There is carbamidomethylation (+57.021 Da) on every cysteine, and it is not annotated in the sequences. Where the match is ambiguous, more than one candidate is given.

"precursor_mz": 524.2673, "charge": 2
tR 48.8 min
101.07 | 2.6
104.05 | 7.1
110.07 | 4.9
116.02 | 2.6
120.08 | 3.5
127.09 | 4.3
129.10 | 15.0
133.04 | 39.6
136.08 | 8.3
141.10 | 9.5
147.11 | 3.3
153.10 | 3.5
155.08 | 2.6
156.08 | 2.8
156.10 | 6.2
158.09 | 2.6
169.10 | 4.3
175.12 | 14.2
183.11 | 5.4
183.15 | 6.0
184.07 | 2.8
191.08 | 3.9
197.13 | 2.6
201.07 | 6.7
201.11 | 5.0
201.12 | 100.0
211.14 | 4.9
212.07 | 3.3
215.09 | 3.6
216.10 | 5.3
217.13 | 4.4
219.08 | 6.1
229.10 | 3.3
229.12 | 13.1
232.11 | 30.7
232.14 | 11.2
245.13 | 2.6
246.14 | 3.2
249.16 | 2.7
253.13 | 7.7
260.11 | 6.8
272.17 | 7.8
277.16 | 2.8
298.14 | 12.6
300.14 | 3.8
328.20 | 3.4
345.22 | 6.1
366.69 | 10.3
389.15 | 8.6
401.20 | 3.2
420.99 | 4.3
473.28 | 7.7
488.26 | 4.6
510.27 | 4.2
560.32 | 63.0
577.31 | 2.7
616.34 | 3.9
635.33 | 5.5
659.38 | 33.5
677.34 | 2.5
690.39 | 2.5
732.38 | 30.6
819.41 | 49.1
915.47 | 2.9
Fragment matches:
mz,ion
101.07,immonium Q
133.04,immonium C(cam)
158.09,y1-17
175.12,y1
201.12,a2
216.10,int. SQ
229.12,b2
232.11,int. CV-28
232.14,y2
260.11,int. CV
328.20,y3-17
345.22,y3
389.15,b3
401.20,y7-18^2
473.28,y4
560.32,y5
659.38,y6
819.41,y7
915.47,y8-17
Possible peptides:
* DICVSQLGR (99%)
Modifications: only the fixed ones | Chemical formula: C42H74N14O15S | Calculated monoisotopic mass: 1046.5179 Da | Precursor error: +2.1 ppm | Bond coverage: 7 of 8 | Order not shown by the fragments: D1-I2

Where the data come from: Sample source (organism): Chlamydomonas reinhardtii. Cilia isolated by pH shock deciliation and sucrose gradient; RIPA lysis, acetone precipitation, reduction/alkylation, trypsin digestion in SDC; nano-LC C18 (EASY-nLC1200) on Q Exactive HF-X, DDA top 20 HCD; label-free quantification. Sample details: strain: 21gr (CC-1690, mt+); genotype: wild type; material: cilia. Enzymatic digestion was performed using trypsin. Dissociation method: HCD.